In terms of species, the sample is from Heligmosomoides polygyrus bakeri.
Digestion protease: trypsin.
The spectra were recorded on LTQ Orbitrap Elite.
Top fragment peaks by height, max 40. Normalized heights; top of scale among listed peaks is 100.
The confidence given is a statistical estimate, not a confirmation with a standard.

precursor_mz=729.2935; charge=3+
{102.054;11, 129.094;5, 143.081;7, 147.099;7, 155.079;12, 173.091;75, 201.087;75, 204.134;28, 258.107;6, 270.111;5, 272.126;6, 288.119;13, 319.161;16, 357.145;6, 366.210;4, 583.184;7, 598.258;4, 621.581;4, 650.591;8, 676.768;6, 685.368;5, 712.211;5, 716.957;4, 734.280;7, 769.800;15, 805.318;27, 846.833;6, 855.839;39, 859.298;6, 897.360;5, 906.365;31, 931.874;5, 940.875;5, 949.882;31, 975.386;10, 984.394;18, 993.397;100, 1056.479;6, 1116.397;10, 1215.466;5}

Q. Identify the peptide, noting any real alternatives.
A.
1. AESSTTAADHVQEFEC(+45.99)DN(+0.98)GK [confident]

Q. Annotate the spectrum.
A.
* 993.397 = y18^2+
* 173.091 = a2
* 201.087 = b2
* 855.839 = y15^2+
* 949.882 = y17^2+
* 906.365 = y16^2+
* 204.134 = y2
* 805.318 = y14^2+
* 984.394 = y18-H2O^2+
* 319.161 = y3
* 769.800 = y13^2+
* 288.119 = b3
* 102.054 = E immonium
* 1116.397 = y9
* 734.280 = y12^2+
* 143.081 = AA internal
* 583.184 = y5
* 859.298 = y7
* 357.145 = b4-H2O
* 676.768 = y11^2+
* 846.833 = y15-H2O^2+
* 258.107 = QE internal
* 897.360 = y16-H2O^2+
* 1215.466 = y10
* 270.111 = b3-H2O
* 940.875 = y17-H2O^2+

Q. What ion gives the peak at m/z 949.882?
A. m/z 949.882, ion y17^2+, the last 17 residues (STTAADHVQEFECDNGK), charge 2+.

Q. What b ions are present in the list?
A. b2 and b3.

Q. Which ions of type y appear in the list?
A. y2, y3, y5, y7, y9, y10, y11, y12, y13, y14, y15, y16, y17 and y18.

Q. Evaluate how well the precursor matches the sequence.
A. Theoretical m/z = 729.2931, thus error = +0.5 ppm.